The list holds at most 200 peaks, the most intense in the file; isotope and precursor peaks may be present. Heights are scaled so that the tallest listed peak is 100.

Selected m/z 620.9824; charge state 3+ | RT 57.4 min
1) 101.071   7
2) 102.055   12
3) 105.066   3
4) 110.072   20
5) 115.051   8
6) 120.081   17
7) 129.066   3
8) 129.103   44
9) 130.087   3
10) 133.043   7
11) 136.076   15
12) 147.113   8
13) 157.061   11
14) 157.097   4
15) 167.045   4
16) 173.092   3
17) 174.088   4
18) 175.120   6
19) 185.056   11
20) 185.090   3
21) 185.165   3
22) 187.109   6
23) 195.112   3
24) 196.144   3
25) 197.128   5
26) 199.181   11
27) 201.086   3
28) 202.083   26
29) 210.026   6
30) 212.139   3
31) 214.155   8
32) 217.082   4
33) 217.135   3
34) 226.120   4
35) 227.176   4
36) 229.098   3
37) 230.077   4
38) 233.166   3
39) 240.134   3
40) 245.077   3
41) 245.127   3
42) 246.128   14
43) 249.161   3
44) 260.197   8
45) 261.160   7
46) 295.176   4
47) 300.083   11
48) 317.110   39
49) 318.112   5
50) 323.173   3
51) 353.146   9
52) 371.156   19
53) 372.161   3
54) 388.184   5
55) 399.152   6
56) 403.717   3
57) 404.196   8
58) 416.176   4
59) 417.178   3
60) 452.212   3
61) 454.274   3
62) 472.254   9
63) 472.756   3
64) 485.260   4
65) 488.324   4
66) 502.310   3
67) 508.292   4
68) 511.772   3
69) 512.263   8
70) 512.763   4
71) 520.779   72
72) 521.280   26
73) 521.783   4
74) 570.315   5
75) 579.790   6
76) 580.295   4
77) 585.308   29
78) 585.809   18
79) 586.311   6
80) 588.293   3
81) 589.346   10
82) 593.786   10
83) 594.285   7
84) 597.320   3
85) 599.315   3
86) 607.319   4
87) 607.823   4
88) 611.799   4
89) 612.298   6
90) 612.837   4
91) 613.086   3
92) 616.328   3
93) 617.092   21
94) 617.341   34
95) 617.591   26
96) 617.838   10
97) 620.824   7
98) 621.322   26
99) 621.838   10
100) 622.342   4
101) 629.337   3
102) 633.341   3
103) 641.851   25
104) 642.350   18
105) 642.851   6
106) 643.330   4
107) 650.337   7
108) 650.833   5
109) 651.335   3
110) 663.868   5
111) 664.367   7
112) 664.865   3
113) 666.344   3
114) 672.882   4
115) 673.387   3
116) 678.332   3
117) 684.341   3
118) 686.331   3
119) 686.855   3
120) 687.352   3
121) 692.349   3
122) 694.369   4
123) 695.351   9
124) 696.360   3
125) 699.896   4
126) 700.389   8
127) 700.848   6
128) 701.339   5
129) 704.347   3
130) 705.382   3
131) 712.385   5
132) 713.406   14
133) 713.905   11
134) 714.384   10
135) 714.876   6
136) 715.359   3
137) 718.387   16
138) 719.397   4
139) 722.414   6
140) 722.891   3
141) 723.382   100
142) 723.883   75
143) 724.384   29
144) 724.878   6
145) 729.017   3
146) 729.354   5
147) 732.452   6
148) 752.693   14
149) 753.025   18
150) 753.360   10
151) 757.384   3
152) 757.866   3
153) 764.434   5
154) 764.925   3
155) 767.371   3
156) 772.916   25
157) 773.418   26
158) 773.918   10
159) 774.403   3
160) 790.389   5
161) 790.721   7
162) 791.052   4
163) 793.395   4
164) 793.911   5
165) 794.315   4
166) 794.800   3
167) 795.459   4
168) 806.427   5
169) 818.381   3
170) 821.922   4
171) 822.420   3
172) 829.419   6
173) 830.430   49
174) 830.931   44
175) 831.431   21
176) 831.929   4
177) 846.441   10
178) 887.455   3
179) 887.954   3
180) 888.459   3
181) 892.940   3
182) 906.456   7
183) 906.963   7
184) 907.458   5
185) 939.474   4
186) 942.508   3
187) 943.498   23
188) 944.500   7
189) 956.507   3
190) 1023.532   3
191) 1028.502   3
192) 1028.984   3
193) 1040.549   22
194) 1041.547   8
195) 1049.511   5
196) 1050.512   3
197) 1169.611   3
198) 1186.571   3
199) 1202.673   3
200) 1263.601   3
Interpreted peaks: 102.055 is immonium E, 110.072 is immonium H, 120.081 is immonium F, 129.103 is y1-H2O+, 130.087 is y1-NH3+, 136.076 is immonium Y, 147.113 is y1+, 174.088 is a2+, 185.056 is b2-NH3+, 202.083 is b2+, 260.197 is y2+, 300.083 is b3-NH3+, 317.110 is b3+, 318.112 is b3+ iso1, 388.184 is a4+, 399.152 is b4-NH3+, 416.176 is b4+, 454.274 is y4+, 585.308 is y10++, 585.809 is y10++ iso1, 586.311 is y10++ iso2, 633.341 is y11-NH3++, 641.851 is y11++, 642.350 is y11++ iso1, 642.851 is y11++ iso2, 723.382 is y12++, 723.883 is y12++ iso1, 724.384 is y12++ iso2, 772.916 is y13++, 773.418 is y13++ iso1, 773.918 is y13++ iso2, 821.922 is y14-NH3++, 822.420 is y14-NH3++ iso1, 830.430 is y14++, 830.931 is y14++ iso1, 831.431 is y14++ iso2, 831.929 is y14++ iso3, 887.455 is y15++, 887.954 is y15++ iso1, 888.459 is y15++ iso2, 1169.611 is y10+
Candidates:
#1 SNDVYLPRDEAFGHLK | 0.90
Mods: none
Calculated monoisotopic mass: 1859.9166 Da
Bond coverage: 9 of 15
Precursor neutral mass: 1859.925 Da
Order taken from the database: P7-F12, G13-H14

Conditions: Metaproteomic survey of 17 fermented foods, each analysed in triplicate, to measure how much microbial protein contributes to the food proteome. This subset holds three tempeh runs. The proteins underwent trypsin digestion. Fragmentation was carried out by HCD, with Orbitrap Exploris 480 as the instrument.